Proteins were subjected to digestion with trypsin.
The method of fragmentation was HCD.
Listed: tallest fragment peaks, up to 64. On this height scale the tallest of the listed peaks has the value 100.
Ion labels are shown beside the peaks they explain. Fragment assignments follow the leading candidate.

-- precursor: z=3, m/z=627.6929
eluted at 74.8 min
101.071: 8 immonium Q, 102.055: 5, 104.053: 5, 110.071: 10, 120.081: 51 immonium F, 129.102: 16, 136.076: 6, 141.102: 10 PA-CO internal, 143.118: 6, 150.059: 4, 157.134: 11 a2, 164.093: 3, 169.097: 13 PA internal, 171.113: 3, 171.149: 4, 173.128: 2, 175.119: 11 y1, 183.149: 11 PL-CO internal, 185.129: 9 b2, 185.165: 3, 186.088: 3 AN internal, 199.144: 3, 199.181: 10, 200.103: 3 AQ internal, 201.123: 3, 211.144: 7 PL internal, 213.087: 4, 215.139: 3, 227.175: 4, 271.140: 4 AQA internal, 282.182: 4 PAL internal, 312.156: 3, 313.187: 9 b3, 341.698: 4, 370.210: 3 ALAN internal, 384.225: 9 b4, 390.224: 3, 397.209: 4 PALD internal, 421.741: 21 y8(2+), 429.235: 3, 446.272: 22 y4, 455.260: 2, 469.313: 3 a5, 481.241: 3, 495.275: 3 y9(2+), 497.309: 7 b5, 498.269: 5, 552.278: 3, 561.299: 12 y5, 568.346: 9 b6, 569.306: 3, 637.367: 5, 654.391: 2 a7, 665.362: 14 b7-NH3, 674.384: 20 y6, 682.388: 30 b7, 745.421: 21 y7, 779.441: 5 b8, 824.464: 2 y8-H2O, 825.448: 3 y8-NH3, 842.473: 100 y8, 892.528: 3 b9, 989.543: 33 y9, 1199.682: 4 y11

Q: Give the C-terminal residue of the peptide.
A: Arginine [R].

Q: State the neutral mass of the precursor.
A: It is 1880.057 Da, since (m/z − 1.00728) × 3 gives that value.

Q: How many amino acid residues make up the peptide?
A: Peptide length = 18 residues.

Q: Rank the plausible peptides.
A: LAQALANPLFPALDSALR
Probability: 99%

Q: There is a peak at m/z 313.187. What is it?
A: The ion b3 gives the peak at m/z 313.187; it corresponds to the first 3 residues (LAQ), charge 1+.

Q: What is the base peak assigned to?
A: It is y8 at m/z 842.473: the last 8 residues (PALDSALR), charge 1+.

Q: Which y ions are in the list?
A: y1, y4, y5, y6, y7, y8, y9 and y11.